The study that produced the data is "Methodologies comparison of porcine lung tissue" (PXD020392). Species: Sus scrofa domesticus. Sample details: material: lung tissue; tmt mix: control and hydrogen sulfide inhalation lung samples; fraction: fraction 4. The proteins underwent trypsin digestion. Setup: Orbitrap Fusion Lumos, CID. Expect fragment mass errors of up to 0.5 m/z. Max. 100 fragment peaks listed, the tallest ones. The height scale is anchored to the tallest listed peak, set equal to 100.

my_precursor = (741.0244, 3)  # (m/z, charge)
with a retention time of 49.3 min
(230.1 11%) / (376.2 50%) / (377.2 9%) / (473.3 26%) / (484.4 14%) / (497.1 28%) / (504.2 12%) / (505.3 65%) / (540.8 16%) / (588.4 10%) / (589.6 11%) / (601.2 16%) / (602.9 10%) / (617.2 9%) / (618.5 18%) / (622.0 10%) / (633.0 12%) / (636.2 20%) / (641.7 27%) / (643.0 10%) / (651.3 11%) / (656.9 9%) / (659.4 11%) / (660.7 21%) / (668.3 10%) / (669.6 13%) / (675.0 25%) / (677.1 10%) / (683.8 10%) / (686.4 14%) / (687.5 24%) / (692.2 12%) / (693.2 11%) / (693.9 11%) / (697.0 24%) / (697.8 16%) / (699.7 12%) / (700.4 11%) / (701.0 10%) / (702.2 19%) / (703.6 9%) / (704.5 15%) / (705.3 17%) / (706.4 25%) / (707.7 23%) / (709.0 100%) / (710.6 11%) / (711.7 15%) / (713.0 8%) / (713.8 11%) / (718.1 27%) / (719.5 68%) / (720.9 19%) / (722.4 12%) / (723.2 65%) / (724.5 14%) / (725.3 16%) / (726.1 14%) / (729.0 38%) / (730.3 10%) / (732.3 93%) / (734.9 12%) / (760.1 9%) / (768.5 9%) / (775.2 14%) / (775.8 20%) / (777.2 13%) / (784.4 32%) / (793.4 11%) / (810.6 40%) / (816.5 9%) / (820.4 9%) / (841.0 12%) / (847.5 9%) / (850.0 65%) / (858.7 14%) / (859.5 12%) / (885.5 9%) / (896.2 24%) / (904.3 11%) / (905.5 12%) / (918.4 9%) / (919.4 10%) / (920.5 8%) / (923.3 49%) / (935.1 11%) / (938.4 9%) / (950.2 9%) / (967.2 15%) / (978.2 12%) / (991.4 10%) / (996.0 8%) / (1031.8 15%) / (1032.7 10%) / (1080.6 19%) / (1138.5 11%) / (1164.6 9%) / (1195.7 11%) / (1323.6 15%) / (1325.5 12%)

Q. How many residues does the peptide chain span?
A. Its length is 16 residues.

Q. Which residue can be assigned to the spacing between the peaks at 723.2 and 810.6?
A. Gap: 87.4 | Match: serine (S) | Residue mass: 87.0

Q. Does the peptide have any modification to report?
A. Affirmative: a TMT 6/10/11-plex tag on the N-terminus and a TMT 6/10/11-plex tag on K16.

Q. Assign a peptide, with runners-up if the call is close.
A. [+229.1629]-ASEDTYALDSESSMEK[+229.1629]
Confidence in the match: 99%
Alternative assignments: none in contention

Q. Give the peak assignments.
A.
m/z 376.2: y1
m/z 377.2: y1 iso1
m/z 505.3: y2
m/z 540.8: b8^2
m/z 636.2: y3
m/z 641.7: b10^2
m/z 706.4: b11^2 or y4-17
m/z 723.2: y4
m/z 784.4: b13-18^2
m/z 793.4: b13^2 or y5-17
m/z 810.6: y5
m/z 850.0: b14-18^2
m/z 923.3: b15^2
m/z 1080.6: b8
m/z 1195.7: b9
m/z 1325.5: y10

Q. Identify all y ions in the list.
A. y1, y2, y3, y4, y5 and y10.